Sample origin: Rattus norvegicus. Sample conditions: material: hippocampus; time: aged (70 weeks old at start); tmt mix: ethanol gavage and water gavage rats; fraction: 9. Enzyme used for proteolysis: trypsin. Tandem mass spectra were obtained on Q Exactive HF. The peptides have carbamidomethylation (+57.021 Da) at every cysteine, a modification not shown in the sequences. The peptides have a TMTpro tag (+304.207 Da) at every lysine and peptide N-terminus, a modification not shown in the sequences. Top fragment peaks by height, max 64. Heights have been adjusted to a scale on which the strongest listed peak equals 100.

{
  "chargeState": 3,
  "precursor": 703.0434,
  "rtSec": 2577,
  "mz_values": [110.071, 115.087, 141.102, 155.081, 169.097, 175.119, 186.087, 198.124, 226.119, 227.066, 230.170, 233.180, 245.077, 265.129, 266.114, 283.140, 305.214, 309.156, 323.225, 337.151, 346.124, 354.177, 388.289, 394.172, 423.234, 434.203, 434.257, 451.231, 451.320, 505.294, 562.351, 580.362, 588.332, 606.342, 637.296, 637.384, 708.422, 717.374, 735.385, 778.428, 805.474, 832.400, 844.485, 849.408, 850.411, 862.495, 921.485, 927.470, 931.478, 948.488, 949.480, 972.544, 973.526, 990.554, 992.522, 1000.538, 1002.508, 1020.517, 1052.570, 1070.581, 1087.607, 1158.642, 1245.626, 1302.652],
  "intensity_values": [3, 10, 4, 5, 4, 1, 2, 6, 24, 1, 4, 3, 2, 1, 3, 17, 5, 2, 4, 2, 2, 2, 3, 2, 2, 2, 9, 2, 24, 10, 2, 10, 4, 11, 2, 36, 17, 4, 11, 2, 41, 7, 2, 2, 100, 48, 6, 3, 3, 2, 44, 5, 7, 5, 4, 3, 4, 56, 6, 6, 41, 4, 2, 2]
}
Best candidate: EATEDVAPQGPAGEK
Probability correct: 0.99
Modifications: only the fixed ones
Formula: C78[13C]14H149N19[15N]4O32
Precursor mass error: -0.3 ppm
Protein: Amphiphysin (Amph, O08838)
Organism: Rattus norvegicus
Neutral mass: 2106.108 Da
Residues whose order the peaks leave open: none
Labelled peaks: 141.102 is internal-AP-CO; 155.081 is internal-GP; 169.097 is internal-AP; 186.087 is internal-QG; 198.124 is internal-PQ-CO; 226.119 is internal-PQ; 227.066 is internal-ED-H2O; 245.077 is internal-ED; 283.140 is internal-PQG; 305.214 is cleaved tag; 346.124 is internal-TED; 354.177 is internal-APQG; 423.234 is y6-NH3(2+); 434.257 is b1; 451.231 is internal-PQGPA; 451.320 is y1; 505.294 is b2; 562.351 is y2-H2O; 580.362 is y2; 588.332 is b3-H2O; 606.342 is b3; 637.384 is y3; 708.422 is y4; 717.374 is b4-H2O; 735.385 is b4; 805.474 is y5; 832.400 is b5-H2O; 844.485 is y6-H2O; 850.411 is b5; 862.495 is y6; 921.485 is a6; 931.478 is b6-H2O; 949.480 is b6; 972.544 is y7-H2O; 973.526 is y7-NH3; 990.554 is y7; 992.522 is a7; 1002.508 is b7-H2O; 1020.517 is b7; 1070.581 is y8-NH3; 1087.607 is y8; 1158.642 is y9; 1245.626 is b9; 1302.652 is b10